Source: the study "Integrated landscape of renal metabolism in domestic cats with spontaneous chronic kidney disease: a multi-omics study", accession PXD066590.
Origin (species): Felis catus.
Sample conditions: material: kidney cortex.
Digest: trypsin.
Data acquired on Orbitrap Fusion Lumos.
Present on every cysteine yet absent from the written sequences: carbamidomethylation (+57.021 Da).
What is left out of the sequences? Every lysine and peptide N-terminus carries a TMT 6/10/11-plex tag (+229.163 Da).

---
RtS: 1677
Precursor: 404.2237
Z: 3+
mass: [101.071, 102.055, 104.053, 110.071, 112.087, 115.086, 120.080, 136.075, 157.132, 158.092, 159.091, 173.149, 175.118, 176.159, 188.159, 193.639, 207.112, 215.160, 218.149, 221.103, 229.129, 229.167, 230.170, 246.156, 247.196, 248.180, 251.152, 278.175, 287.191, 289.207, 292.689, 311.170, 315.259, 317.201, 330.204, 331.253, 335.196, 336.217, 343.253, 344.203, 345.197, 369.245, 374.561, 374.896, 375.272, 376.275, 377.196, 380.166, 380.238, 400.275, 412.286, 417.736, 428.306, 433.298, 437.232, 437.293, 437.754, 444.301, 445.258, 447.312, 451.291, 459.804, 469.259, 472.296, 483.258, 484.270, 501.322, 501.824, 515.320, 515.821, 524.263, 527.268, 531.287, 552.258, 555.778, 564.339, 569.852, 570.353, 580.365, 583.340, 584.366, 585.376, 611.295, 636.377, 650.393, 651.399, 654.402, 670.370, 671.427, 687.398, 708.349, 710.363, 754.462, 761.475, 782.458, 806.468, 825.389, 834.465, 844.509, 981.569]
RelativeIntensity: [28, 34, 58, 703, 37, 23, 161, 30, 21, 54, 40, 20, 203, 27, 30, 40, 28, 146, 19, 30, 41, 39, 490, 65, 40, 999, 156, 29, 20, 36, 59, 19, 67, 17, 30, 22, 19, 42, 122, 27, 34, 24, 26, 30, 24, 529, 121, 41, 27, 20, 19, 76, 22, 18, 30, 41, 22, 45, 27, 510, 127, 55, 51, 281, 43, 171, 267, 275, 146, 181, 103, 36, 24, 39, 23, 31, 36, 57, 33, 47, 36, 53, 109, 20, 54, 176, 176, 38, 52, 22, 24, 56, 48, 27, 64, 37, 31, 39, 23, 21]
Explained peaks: 104.053 (Imm-M), 112.087 (Imm-R-NH3), 120.080 (Imm-F), 158.092 (y1-NH3+), 175.118 (y1+), 193.639 (b1++), 229.129 (y2-NH3+), 230.170 (cleaved tag), 246.156 (y2+), 251.152 (b2++), 335.196 (b4-H2O++), 344.203 (b4++), 377.196 (y3+), 417.736 (b5++), 483.258 (b6++), 484.270 (b2-NH3+), 524.263 (y4+), 583.340 (b3-NH3+), 611.295 (y5+), 670.370 (b4-NH3+), 687.398 (b4+), 710.363 (y6+), 806.468 (a5+), 825.389 (y7+), 834.465 (b5+)
Ranked matches:
1. RDVSFMAR 0.99
PTMs: only the fixed ones | Molecular formula: C49[13C]4H88N15[15N]O14S | Calculated mass: 1209.6491 Da | Explained intensity: 25% | Cleavages seen: 7 of 7 | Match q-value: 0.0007 | Precursor neutral mass: 1209.649 Da | Order not shown by the fragments: none